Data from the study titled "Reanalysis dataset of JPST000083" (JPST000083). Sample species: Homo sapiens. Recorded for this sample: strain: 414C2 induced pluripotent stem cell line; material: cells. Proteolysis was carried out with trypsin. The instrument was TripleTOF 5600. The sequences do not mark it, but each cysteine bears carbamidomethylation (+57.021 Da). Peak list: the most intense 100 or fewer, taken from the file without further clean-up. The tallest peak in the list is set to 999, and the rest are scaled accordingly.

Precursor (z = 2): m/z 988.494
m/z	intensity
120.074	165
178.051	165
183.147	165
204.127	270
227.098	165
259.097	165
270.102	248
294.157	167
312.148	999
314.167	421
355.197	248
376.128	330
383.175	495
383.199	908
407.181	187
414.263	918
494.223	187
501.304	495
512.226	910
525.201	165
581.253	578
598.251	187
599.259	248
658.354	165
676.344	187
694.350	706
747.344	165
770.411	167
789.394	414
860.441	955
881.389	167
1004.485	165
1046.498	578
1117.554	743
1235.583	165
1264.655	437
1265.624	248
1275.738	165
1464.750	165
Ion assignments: [(414.263, "y4"), (501.304, "y5"), (789.394, "y7"), (860.441, "y8"), (1046.498, "y9"), (1117.554, "y10"), (1464.750, "y13"), (383.199, "b4"), (512.226, "b5"), (599.259, "b6"), (494.223, "b5-H2O"), (581.253, "b6-H2O"), (694.350, "b7-H2O"), (355.197, "a4"), (376.128, "int(CQS)")]
Candidate sequences:
  (-17.03)-QSLAESLFAWACQSPLGK (confidence 99%)
Mods: cyclisation to pyroglutamate on the N-terminus | Calculated mass: 1974.9509 Da | Matched intensity: 58% | Bonds covered: 9 of 17 | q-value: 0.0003 | Precursor neutral mass: 1974.973 Da